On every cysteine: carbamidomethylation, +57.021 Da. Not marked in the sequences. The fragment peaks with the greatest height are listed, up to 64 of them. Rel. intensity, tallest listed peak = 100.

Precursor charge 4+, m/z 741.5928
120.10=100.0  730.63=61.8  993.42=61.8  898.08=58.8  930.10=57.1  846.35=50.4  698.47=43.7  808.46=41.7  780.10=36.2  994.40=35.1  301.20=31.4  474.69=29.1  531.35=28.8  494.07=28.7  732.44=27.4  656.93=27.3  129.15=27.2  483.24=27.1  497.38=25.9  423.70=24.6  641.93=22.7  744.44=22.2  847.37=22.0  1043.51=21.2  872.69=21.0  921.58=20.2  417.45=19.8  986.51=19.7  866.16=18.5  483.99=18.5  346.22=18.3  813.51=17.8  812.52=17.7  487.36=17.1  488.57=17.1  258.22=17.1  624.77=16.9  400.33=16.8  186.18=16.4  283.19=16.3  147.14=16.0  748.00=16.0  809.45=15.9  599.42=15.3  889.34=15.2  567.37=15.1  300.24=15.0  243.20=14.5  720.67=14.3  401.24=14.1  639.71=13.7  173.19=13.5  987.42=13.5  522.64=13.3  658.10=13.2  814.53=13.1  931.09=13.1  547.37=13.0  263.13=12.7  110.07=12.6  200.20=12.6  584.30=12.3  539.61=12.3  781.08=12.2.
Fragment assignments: y1+ = 147.14 | y3+ = 346.22 | y4+ = 417.45 | y7+ = 808.46 | y10++ = 599.42 | y11++ = 656.93 | y12++ = 730.63 | y13++ = 780.10 | y15++ = 872.69 | b2+ = 263.13 | b6+ = 732.44 | b7+ = 846.35 | b7++ = 423.70 | b8+ = 993.42 | b8++ = 497.38 | y1-H2O+ = 129.15 | y2-NH3+ = 258.22 | b4+ or y5-NH3+ = 547.37 | imm. H = 110.07 | imm. F = 120.10 | y7+ iso1 = 809.45 | b7+ iso1 = 847.37 | b8+ iso1 = 994.40
Rank 1: FDFHNANFINGQVFDM(ox)NKPM(ox)FAAQK 99%
PTMs: oxidation on M16 and oxidation on M20 | Calculated monoisotopic mass: 2962.3531 Da | Error: -3.7 ppm | Explained intensity: 46% | Backbone bonds with an ion: 13 of 24 | Measured neutral mass: 2962.342 Da

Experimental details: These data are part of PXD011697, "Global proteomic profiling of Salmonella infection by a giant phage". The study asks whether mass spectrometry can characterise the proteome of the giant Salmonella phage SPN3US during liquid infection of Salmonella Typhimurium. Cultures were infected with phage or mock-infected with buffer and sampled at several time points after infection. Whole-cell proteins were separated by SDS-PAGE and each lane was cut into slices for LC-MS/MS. Recorded for this sample: organism: Salmonella enterica serovar Typhimurium; material: cells; medium: M9CA medium with glucose. Digestion protease: trypsin. Acquisition was done on Orbitrap Fusion Lumos. MS2 resolution: low (0.5 m/z tolerance).